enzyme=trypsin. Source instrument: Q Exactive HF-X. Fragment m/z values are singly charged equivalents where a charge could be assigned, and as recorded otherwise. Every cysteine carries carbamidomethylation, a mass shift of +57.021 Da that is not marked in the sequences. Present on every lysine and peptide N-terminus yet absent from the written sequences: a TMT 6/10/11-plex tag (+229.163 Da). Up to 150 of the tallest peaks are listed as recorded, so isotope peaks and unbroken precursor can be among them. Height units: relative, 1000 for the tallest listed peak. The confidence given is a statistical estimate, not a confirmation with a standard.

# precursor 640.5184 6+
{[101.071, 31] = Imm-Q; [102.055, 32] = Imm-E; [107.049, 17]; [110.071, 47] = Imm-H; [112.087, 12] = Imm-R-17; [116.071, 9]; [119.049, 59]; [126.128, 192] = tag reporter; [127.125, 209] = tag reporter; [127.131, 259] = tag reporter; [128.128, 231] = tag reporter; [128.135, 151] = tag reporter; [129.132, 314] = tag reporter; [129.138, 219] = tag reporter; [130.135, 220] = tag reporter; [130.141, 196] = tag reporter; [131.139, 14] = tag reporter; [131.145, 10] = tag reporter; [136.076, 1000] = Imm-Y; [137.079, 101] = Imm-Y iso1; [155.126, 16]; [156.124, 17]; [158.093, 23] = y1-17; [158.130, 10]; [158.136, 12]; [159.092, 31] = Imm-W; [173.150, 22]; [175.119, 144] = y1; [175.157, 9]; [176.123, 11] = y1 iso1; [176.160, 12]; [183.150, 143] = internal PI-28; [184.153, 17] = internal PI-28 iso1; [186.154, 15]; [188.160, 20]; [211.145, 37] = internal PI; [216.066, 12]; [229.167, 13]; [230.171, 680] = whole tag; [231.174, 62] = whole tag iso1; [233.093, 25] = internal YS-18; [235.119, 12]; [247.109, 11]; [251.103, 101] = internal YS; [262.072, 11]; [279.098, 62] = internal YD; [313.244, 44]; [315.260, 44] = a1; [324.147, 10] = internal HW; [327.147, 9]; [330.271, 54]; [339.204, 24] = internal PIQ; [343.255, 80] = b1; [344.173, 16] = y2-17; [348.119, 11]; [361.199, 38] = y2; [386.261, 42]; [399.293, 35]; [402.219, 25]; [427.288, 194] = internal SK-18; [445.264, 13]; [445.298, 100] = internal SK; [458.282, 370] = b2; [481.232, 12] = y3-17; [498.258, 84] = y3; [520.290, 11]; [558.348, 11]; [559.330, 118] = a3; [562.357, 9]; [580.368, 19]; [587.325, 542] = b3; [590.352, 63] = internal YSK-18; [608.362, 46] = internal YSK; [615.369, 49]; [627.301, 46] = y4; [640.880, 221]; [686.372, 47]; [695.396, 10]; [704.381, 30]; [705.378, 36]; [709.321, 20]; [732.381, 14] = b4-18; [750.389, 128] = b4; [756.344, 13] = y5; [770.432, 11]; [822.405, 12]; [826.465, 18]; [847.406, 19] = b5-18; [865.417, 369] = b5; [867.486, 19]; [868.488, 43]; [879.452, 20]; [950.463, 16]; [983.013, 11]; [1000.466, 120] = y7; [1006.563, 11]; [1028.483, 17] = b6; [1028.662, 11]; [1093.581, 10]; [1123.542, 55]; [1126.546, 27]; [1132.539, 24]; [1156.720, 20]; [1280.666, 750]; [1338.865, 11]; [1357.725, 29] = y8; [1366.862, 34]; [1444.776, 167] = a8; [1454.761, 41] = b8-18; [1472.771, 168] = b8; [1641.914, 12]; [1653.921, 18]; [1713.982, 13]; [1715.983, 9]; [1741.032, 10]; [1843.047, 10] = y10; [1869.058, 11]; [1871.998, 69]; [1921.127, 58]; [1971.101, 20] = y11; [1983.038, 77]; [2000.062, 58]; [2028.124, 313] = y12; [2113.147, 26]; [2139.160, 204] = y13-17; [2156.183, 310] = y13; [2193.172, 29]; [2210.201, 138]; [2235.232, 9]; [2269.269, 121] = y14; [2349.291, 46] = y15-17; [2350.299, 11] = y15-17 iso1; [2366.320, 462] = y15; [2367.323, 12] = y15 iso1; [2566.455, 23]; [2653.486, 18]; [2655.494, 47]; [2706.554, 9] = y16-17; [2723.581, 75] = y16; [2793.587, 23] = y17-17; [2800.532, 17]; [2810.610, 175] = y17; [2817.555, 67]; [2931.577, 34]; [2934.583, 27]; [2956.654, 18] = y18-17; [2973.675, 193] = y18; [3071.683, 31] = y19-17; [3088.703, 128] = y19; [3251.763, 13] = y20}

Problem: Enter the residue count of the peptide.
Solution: A total of 23 residues.

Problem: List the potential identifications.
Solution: IDEYDYSKPIQGQQKKPFEEHWR (99%)

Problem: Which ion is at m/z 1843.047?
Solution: At m/z 1843.047 the ion is y10, which denotes the last 10 residues (QKKPFEEHWR), charge 1+.